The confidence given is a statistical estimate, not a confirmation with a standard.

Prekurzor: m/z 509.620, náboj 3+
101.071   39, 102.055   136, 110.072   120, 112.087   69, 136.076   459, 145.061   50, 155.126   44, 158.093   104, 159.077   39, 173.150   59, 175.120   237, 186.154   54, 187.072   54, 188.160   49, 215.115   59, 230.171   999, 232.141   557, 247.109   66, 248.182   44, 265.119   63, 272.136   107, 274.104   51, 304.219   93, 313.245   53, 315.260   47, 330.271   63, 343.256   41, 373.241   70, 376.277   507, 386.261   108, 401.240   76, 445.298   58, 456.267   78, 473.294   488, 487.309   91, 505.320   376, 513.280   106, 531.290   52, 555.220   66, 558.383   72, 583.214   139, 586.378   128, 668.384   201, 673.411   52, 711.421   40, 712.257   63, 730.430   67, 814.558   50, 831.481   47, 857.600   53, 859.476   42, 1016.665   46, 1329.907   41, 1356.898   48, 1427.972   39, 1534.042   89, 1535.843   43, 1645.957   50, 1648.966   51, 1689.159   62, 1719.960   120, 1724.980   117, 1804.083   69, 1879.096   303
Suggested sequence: DK(tmt)LSGEYEK(tmt)
Confidence: 0.99
Theoretical neutral mass: 1525.8394 Da
Backbone bonds with an ion: 7 of 8
Neutral mass: 1525.838 Da
Fragment ions: 102.055 (imm. E), 136.076 (imm. Y), 230.171 (tag ion), 274.104 (internal-SGE), 376.277 (y1), 445.298 (a2), 456.267 (b2-17), 473.294 (b2), 487.309 (y2-18), 505.320 (y2), 558.383 (a3), 586.378 (b3), 668.384 (y3), 673.411 (b4), 730.430 (b5), 831.481 (a6), 859.476 (b6)

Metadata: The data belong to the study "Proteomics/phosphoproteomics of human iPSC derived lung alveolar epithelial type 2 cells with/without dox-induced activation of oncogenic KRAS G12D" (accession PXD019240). In terms of species, the sample is from Homo sapiens. Recorded for this sample: strain: iPSC line with NKX2-1 GFP and SFTPC tdTomato reporters; material: iPSC-derived alveolar epithelial type 2 cells; genotype: doxycycline-inducible KRAS G12D in AAVS1; extract: whole proteome; tmt mix: doxycycline vs vehicle. Enzyme: trypsin. Which instrument? Q Exactive HF-X. Fragment peaks have been charge-reduced to 1+ wherever their charge could be determined.